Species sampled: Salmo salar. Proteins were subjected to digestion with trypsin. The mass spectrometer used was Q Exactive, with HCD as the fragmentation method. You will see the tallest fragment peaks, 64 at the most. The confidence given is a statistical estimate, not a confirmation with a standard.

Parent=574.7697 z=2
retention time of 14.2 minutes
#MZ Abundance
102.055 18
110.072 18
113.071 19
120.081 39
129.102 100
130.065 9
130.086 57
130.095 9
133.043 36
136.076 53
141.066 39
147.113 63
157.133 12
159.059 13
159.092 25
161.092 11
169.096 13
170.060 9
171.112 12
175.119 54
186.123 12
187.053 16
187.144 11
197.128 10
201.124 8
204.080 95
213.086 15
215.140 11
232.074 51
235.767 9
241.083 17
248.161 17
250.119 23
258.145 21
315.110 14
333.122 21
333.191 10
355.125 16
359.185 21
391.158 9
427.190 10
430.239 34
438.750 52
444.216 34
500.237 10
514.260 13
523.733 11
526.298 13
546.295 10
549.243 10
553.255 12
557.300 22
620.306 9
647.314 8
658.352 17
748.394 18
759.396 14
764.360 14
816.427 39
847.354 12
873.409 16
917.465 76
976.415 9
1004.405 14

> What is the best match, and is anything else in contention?
C(+57.02)ATGTTLGPDR - 0.99

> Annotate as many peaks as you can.
175.119 y1; 444.216 y4; 557.300 y5; 658.352 y6; 759.396 y7; 816.427 y8; 917.465 y9; 232.074 b2; 333.122 b3; 427.190 y4-NH3; 315.110 b3-H2O; 133.043 a1; 204.080 a2

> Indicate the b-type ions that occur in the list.
b2 and b3.